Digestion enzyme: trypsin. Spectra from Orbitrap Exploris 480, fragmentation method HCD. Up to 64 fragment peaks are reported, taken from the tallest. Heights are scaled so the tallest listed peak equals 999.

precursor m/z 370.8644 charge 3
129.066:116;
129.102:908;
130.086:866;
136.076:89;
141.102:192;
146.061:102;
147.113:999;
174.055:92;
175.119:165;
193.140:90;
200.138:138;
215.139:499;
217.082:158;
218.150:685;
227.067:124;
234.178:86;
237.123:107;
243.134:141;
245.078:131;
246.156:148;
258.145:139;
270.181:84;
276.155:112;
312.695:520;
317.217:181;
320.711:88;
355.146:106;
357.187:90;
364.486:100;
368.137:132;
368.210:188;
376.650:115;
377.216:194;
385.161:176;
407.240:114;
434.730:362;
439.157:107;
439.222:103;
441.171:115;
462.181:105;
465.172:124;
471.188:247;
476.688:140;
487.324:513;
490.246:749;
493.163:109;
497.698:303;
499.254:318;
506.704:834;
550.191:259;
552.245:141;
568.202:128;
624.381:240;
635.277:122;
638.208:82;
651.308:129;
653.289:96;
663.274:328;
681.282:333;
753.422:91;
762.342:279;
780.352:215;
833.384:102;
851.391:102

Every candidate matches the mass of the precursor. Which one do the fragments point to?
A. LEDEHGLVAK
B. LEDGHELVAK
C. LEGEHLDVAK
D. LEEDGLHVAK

A, i.e. LEDEHGLVAK.

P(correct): 99%
Assigned peaks: 129.102 is y1-18 | 130.086 is y1-17 | 147.113 is y1 | 200.138 is y2-18 | 215.139 is a2 | 217.082 is internal-ED-28 | 218.150 is y2 | 227.067 is internal-ED-18 | 243.134 is b2 | 245.078 is internal-ED | 270.181 is internal-GLV | 312.695 is y6^2 | 317.217 is y3 | 368.210 is y7-18^2 | 377.216 is y7^2 | 407.240 is internal-HGLV | 434.730 is y8^2 | 439.157 is internal-DEHG | 487.324 is y5 | 490.246 is y9-18^2 | 499.254 is y9^2 | 624.381 is y6 | 653.289 is a6 | 663.274 is b6-18 | 681.282 is b6 | 753.422 is y7